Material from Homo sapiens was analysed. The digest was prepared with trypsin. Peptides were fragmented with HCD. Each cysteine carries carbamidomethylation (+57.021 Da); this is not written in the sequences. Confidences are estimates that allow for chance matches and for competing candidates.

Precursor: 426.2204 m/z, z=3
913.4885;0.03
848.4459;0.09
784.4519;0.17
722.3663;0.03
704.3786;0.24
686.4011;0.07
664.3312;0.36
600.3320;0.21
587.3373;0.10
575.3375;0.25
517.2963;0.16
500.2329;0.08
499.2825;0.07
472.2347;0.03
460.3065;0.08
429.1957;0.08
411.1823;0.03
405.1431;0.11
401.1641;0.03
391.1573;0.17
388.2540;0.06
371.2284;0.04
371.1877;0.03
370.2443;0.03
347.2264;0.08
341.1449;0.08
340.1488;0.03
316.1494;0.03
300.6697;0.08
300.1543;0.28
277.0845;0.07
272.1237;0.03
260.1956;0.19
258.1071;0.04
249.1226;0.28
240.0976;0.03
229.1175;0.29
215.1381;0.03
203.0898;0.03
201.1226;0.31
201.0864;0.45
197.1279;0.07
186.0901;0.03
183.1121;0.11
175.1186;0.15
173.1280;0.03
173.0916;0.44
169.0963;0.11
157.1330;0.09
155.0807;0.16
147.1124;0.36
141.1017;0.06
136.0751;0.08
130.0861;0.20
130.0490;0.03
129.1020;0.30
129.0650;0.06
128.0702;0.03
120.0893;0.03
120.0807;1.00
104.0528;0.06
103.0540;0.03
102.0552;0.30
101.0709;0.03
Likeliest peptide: AEVEAIM[Oxidation]EQLK (99%)
Modifications: oxidation on M7; Neutral mass: 1275.639 Da
Peak identities:
Q immonium: 101.0709
E immonium: 102.0552
M immonium: 104.0528
y1-18: 129.1020
y1-17: 130.0861
y1: 147.1124
a2: 173.0916
b2: 201.0864
y2: 260.1956
b3: 300.1543
y3-18: 370.2443
y3-17: 371.2284
y3: 388.2540
M[Oxidation]EQ internal: 405.1431
b4-18: 411.1823
b4: 429.1957
a5: 472.2347
y4-18: 499.2825
b5: 500.2329
y4: 517.2963
y5-64: 600.3320
y5: 664.3312
y7-64: 784.4519
y7: 848.4459